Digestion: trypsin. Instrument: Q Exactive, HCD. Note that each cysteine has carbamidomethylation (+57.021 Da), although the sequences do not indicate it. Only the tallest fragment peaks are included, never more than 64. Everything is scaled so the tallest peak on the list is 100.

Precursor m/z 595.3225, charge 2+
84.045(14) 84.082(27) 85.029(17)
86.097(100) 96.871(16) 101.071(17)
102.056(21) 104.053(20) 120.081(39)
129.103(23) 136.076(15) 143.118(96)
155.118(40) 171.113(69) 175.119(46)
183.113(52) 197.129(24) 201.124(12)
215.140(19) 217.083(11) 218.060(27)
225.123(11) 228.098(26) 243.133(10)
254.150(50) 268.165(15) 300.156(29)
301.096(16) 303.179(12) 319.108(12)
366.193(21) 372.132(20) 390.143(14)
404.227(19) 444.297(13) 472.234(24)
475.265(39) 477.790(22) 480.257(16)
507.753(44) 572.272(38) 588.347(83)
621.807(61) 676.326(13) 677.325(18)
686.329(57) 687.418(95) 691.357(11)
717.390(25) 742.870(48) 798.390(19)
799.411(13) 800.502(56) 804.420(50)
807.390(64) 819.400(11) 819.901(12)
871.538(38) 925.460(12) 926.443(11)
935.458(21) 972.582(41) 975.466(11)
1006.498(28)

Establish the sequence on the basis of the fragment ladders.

At charge 2+, a precursor m/z of 595.3225 gives a neutral mass of 1188.630 Da.

For the y series, read from the C-terminus and start from water plus a proton (19.018):
y1 175.119: +156.101 = R
y? 303.179: +128.060 = a gap that could be Q, or A + G
y? 404.227: +101.048 = T
y? 475.265: +71.038 = A
y? 588.347: +113.082 = L/I
y? 687.418: +99.071 = V
y? 800.502: +113.084 = L/I
y? 871.538: +71.036 = A
y? 972.582: +101.044 = T
Whole peptide (MH+) minus the last y ion: 217.06 = a gap that could be C(+57.02) + G

The b ladder begins at 1.007 (a proton) and is read from the N-terminus:
b2 218.060: +217.053 = a gap that could be C(+57.02) + G
b3 319.108: +101.048 = T
b4 390.143: +71.035 = A

So far the sequence reads [217.053]TALVLAT[128.060]R, with masses in place of the unread parts. L = Leu or Ile.

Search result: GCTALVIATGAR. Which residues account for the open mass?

217.053 Da is GC[Carbamidomethyl], whose residues add up to 217.052.
128.060 Da is GA, whose residues add up to 128.059.
Its calculated mass is 1188.628 Da, and the precursor gives 1188.630.

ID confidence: 0.99
Matched peaks: 86.097 = L/I immonium | 175.119 = y1 | 218.060 = b2 | 301.096 = b3-H2O | 303.179 = y3 | 319.108 = b3 | 372.132 = b4-H2O | 390.143 = b4 | 404.227 = y4 | 475.265 = y5 | 477.790 = y10-H2O²⁺ | 588.347 = y6 | 687.418 = y7 | 800.502 = y8 | 871.538 = y9 | 972.582 = y10